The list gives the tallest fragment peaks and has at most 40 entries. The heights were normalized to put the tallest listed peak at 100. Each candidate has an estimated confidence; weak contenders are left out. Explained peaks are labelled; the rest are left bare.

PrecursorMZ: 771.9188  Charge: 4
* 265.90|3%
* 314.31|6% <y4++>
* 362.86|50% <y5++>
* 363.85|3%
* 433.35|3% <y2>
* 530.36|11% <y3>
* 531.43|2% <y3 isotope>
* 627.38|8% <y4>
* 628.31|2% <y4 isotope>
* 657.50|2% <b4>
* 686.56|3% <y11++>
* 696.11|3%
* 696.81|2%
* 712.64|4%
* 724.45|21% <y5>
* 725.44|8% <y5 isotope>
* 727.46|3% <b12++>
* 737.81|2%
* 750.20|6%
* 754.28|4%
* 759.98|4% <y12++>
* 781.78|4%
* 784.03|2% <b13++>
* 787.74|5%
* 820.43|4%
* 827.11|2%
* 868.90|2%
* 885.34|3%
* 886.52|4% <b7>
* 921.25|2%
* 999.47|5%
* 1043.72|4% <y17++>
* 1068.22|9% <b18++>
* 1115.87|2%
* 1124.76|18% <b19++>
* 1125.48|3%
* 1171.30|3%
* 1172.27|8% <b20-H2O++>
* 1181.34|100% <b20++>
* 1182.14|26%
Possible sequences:
* [+229.1629]-QEGLDGGLPEEVLFGNLDLLPPPGK[+229.1629], carrying a sodium ion in place of a proton (+21.982 Da) at an undetermined site (confidence 0.40)

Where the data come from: Organism(s): Homo sapiens. Cleaved with trypsin. The measurements used Orbitrap Fusion Lumos as the mass spectrometer and CID for fragmentation. Expect fragment mass errors of up to 0.5 m/z.